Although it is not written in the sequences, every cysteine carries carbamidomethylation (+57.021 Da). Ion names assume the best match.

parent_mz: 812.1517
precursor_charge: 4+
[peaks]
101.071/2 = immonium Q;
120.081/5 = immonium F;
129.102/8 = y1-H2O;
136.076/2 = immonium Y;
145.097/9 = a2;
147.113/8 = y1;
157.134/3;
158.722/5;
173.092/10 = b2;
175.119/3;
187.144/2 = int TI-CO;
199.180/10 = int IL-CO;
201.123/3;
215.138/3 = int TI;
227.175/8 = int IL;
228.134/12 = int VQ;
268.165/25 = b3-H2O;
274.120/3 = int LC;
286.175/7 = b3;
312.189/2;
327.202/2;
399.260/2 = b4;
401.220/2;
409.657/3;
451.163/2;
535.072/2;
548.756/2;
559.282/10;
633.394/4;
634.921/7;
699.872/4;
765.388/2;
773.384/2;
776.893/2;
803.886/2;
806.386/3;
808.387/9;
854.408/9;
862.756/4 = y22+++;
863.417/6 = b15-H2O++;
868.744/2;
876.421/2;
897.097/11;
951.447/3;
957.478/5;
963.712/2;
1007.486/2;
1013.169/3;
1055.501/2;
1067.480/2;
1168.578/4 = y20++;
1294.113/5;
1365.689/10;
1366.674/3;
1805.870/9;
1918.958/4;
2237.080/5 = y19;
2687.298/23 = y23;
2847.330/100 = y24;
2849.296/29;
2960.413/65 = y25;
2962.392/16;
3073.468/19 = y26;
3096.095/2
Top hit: ATILCTSYVQFKEDSHPFDLGLYNEAVK
P(correct): 90%
Precursor error: +0.8 ppm
Matched intensity: 64%
Bonds covered: 8 of 27
Protein match: Replication protein A 14 kDa subunit (RPA3, P35244)
Location: 77-104
Neutral mass: 3244.578 Da

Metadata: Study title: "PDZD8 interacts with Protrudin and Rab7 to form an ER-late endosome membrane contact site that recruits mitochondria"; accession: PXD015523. Derived from Homo sapiens. Sample conditions: strain: HCT116; material: cells; treatment: DSP crosslinking; extract: immunoprecipitation, on-bead tryptic digest. The protein sample was treated with trypsin for digestion. Instrument for these spectra: Q Exactive Plus. Fragment peaks have been charge-reduced to 1+ wherever their charge could be determined.